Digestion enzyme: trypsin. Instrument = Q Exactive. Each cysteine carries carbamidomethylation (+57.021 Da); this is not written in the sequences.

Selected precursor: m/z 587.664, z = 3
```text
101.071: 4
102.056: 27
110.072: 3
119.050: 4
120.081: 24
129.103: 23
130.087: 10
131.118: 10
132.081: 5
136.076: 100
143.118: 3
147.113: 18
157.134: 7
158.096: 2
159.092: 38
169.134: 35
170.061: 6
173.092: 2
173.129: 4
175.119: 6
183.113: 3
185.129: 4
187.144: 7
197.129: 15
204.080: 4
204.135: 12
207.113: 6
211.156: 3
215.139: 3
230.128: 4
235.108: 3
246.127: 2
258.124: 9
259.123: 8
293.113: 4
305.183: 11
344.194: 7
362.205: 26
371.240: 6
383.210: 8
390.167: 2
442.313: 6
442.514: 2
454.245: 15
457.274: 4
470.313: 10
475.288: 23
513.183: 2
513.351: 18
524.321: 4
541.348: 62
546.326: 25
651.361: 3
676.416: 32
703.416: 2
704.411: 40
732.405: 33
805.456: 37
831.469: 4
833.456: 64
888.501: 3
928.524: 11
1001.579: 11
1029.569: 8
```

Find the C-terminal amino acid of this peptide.
K (lysine).

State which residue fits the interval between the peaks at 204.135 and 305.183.
The gap is 101.048, which matches threonine (T), residue mass 101.048.

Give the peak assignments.
147.113 (y1) | 204.135 (y2) | 305.183 (y3) | 362.205 (y4) | 475.288 (y5) | 546.326 (y6) | 732.405 (y7) | 831.469 (y8) | 928.524 (y9) | 470.313 (b4) | 541.348 (b5) | 704.411 (b6) | 833.456 (b7) | 1029.569 (b9) | 129.103 (y1-18) | 130.087 (y1-17) | 344.194 (y4-18) | 173.092 (y4-17^2) | 457.274 (y5-18) | 524.321 (b5-17) | 442.313 (a4) | 513.351 (a5) | 676.416 (a6) | 805.456 (a7) | 1001.579 (a9) | 157.134 (int IA-28) | 169.134 (int PV-28) | 185.129 (int IA) | 187.144 (int TI-28) | 197.129 (int PV) | 207.113 (int AY-28) | 215.139 (int TI) | 230.128 (int WA-28) | 235.108 (int AY) | 258.124 (int WA) | 293.113 (int YE) | 383.210 (int PVW) | 390.167 (int YEP) | 454.245 (int PVWA) | 102.056 (Imm-E) | 136.076 (Imm-Y) | 159.092 (Imm-W)

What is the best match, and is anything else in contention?
RVTIAYEPVWAIGTGK
Match probability: 99%

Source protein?
Triosephosphate isomerase (tpiA, A0A0B7GU76, Treponema phagedenis), residues 160 to 175 (other genes whose proteins hold it: 1).

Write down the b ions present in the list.
b4, b5, b6, b7 and b9.

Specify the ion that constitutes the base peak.
The ion Imm-Y accounts for m/z 136.076: the immonium ion of tyrosine.

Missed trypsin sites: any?
1 altogether: after R1.